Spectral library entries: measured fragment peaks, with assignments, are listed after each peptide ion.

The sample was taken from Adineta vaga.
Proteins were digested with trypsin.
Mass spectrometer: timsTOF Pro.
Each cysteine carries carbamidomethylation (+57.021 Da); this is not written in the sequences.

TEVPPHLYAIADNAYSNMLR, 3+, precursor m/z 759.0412
231.100 7 b2
330.165 10 b3
392.196 8 y6^2
411.152 5
419.246 8 y3
462.234 7
504.769 8
533.287 21 y4
556.199 6
561.300 7 b10^2
569.251 6 y10-17^2
573.227 9
591.281 7
620.319 77 y5
623.236 7
623.319 7
632.236 8
654.334 6 b12^2
655.339 8
662.320 23
679.355 12 int. PPHLYA
679.764 7
680.273 13
702.354 7 b13-18^2
704.266 16
705.262 17
711.357 15 b13^2
713.847 8
722.851 13
746.875 16 b14^2
747.374 22 b14^2 13C
753.713 12
778.426 9
783.381 100 y6
790.373 43
792.442 14
793.433 6
835.304 35
854.421 31 y7
863.482 7
891.505 6
903.459 30
904.450 11
937.480 9 b8
964.979 11 y17-17^2
965.473 15 y17-17^2 13C
968.464 15 y8
969.456 9
973.485 31 y17^2
978.510 13
1008.516 21 b9
1023.021 11 y18^2
1023.520 21 y18^2 13C
1066.465 9 y9-17
1083.491 21 y9
1093.538 5
1103.573 8
1121.604 12 b10
1122.597 13 b10 13C
1137.503 7 y10-17
1154.526 9 y10
1155.531 10 y10 13C
1192.636 6 b11
1308.674 6
ID confidence: 99%

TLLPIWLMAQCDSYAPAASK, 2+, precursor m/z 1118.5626
215.140 5 b2
273.163 5
305.184 7 y3
328.223 17 b3
376.224 8 y4
397.223 15 int. PIW
425.275 25 b4
445.253 9
459.208 7
473.272 100 y5
482.313 9
510.308 32 int. LPIW
536.240 5
538.361 28 b5
544.312 45 y6
558.336 26
559.329 6
573.296 6
641.351 16 int. PIWLM
669.311 9
671.418 15
685.380 6
696.446 8 a6
706.425 22 b6-18
707.369 5 y7
712.385 20 int. PIWLMA
724.441 56 b6
770.485 13
794.405 12 y8
800.403 9
809.533 12 a7
819.517 8 b7-18
837.478 8
837.523 46 b7
849.885 13 y15^2
855.480 8
909.428 9 y9
926.516 6
950.558 11 b8-18
954.953 79 y17^2
959.629 6
968.569 24 b8
1003.987 5
1008.994 7
1011.497 48 y18^2
1021.584 10 b9-18
1039.607 17 b9
1065.519 6
1069.466 35 y10
1110.559 17
1111.097 17
1120.613 6
1121.108 10
1121.538 7
1180.497 5 y11-17
1197.521 15 y11
1198.522 25
1211.693 5
1268.552 21 y12
1325.722 7
1399.584 8 y13
1400.604 13
1512.682 7 y14
1513.666 6
ID confidence: 99%

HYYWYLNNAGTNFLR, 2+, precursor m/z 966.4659
273.135 32 a2
274.134 8
301.130 82 b2
310.176 21
415.156 10
446.183 56 b3-18
464.194 100 b3
471.256 21
513.214 10 int. YYW
549.315 16 y4
553.297 11
610.792 8
616.289 9
616.788 10
622.274 27 a4
650.275 68 b4
660.329 11
668.326 14
673.804 9
674.305 10
705.321 8
707.385 30 y6
709.323 13
714.345 12
741.862 13
777.365 11
778.422 31 y7
785.342 11 a5
785.379 10
786.340 11
790.851 12
813.337 74 b5
815.389 27
891.411 12
891.747 19
892.080 19
892.414 14
892.461 39 y8
898.429 18 a6
926.416 46 b6
929.437 9
932.445 17
956.099 8
957.461 37 prec-18^2
957.958 71 prec-17^2
961.446 21
961.778 20
962.108 13
968.375 9
978.457 24
1006.506 61 y9
1040.463 11 b7
1091.539 15
1094.009 9
1119.590 61 y10
1220.582 16
1225.548 13 b9
1272.562 19
1282.655 54 y11
1296.104 10
1319.662 7
1337.112 11
1468.731 20 y12
1631.789 17 y13
ID confidence: 99%